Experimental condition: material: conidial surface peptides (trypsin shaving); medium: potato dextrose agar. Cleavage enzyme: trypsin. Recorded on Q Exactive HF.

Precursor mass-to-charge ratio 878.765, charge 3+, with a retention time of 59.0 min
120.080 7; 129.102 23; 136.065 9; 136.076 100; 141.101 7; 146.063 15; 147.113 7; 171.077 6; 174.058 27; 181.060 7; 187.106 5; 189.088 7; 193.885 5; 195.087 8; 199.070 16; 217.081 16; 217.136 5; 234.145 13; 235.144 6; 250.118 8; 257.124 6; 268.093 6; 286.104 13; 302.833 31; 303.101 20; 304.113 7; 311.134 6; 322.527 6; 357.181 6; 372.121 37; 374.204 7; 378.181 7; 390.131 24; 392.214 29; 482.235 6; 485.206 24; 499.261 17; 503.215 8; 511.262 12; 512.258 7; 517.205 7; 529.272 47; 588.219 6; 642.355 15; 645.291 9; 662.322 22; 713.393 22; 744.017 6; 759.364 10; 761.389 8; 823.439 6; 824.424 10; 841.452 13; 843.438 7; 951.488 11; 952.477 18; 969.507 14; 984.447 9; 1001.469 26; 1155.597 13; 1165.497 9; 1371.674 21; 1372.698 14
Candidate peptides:
- [+42.0106]-MESIKQGANYVSESVQQALHGTSK [near certain]
Mods: acetylation on the N-terminus
Backbone bonds with an ion: 16 of 23
Order not shown by the fragments: K5-Q6, G7-N9, Y10-V11, S12-E13, S14-V15, G21-T22
Fragment matches:
- 129.102: y1-H2O+
- 136.076: immonium Y
- 146.063: a1+
- 147.113: y1+
- 171.077: internal TS-H2O
- 174.058: b1+
- 187.106: internal VS
- 189.088: internal TS
- 195.087: internal HG
- 199.070: internal ES-H2O
- 217.081: internal ES
- 234.145: y2+
- 257.124: internal QQ
- 286.104: internal SES-H2O
- 303.101: b2+
- 304.113: internal SES
- 372.121: b3-H2O+
- 374.204: y4-H2O+
- 390.131: b3+
- 392.214: y4+
- 485.206: b4-H2O+
- 503.215: b4+
- 511.262: y5-H2O+
- 529.272: y5+
- 642.355: y6+
- 713.393: y7+
- 759.364: b6+
- 823.439: y8-H2O+
- 824.424: y8-NH3+
- 841.452: y8+
- 951.488: y9-H2O+
- 952.477: y9-NH3+
- 969.507: y9+
- 984.447: b9-NH3+
- 1001.469: b9+
- 1155.597: y11+
- 1371.674: y13+